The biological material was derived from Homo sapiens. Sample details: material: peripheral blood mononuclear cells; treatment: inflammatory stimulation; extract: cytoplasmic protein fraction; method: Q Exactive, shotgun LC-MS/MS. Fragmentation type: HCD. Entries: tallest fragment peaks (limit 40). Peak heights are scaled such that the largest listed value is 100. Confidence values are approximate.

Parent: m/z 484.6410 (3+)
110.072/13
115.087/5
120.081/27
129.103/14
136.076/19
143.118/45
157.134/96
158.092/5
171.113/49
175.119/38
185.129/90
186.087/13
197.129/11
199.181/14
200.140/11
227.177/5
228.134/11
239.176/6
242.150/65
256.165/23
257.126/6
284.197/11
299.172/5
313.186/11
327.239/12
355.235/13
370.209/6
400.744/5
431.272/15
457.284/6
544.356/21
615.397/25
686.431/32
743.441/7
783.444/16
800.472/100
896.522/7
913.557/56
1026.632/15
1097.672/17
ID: LAAVALINAAIQKGV
Confidence: 90%
Also possible: none
Chemical formula: C66H118N18O18 | Monoisotopic mass: 1450.8871 Da | Error: +9.6 ppm | Intensity explained: 84% | Source protein: Ras GTPase-activating-like protein IQGAP1 (IQGAP1, P46940) | Residues: 389-403 | Protein's organism: Homo sapiens | Precursor neutral mass: 1450.901 Da
Explained peaks: 431.272 y4, 544.356 y5, 615.397 y6, 686.431 y7, 800.472 y8, 400.744 y8++, 913.557 y9, 457.284 y9++, 1026.632 y10, 1097.672 y11, 185.129 b2, 256.165 b3, 355.235 b4, 783.444 y8-NH3, 896.522 y9-NH3, 157.134 a2, 327.239 a4, 143.118 internal AV-CO, 158.092 internal NA-CO, 171.113 internal AV, 186.087 internal NA, 199.181 internal LI-CO, 200.140 internal IN-CO, 227.177 internal LI, 228.134 internal IN, 242.150 internal IQ, 257.126 internal NAA, 284.197 internal VAL, 299.172 internal INA, 370.209 internal INAA